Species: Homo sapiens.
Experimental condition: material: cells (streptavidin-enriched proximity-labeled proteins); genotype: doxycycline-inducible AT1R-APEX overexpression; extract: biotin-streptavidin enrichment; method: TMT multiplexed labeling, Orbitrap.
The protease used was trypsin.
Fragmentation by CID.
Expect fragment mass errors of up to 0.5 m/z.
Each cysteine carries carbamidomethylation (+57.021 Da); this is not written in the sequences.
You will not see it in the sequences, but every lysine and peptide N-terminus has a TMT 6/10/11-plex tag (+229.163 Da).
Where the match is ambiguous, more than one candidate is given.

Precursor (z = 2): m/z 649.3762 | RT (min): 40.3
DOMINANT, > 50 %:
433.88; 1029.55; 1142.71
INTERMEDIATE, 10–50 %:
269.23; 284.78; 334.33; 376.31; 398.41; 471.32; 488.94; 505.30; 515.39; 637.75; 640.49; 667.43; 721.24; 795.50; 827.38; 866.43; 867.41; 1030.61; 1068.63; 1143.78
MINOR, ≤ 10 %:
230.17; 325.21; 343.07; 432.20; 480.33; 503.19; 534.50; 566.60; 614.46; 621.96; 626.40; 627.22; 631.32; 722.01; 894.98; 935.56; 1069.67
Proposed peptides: {"GLAPVQAYLH": "99%"}
Modifications: only the fixed ones | Calculated monoisotopic mass: 1296.7393 Da | Bonds covered: 6 of 9 | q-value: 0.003 | Protein's organism: Homo sapiens | Measured neutral mass: 1296.738 Da | Cleavage: one end was not made by the enzyme
Peak labels: b9 at 1142.71, b8 at 1029.55, b9 13C at 1143.78, parent-H2O++ at 640.49, b7 at 866.43, b3 at 471.32, b6 at 795.50, b8 13C at 1030.61, y2 at 269.23, b5 at 667.43, b7 13C at 867.41, y7 at 827.38, y3 at 432.20, y5 at 631.32, y4 at 503.19